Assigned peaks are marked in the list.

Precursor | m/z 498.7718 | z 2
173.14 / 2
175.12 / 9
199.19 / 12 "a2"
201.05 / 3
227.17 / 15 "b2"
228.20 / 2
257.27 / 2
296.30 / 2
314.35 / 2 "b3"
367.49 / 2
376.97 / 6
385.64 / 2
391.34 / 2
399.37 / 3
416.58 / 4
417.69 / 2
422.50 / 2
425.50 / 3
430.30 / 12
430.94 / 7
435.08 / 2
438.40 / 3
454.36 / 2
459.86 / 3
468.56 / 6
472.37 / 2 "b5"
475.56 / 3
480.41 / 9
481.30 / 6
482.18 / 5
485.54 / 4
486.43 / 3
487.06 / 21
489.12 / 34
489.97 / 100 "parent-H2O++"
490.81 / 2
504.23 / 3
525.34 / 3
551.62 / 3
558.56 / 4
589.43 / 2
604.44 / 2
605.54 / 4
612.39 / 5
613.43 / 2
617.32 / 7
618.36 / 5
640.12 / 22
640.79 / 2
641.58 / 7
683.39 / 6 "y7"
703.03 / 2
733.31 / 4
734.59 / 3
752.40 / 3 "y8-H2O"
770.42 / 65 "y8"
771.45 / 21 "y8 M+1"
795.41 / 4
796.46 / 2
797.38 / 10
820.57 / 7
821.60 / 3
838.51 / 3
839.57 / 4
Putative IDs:
1) LLSASASGYK | confident
Modifications: none; Formula: C44H73N11O15; Theoretical neutral mass: 995.5288 Da; Cleavages seen: 3 of 9; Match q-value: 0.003

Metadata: The study covers Bathymodiolus thermophilus and Bathymodiolus azoricus. Sample details: material: gill tissue. The protein sample was treated with trypsin for digestion. Expect fragment mass errors of up to 0.5 m/z.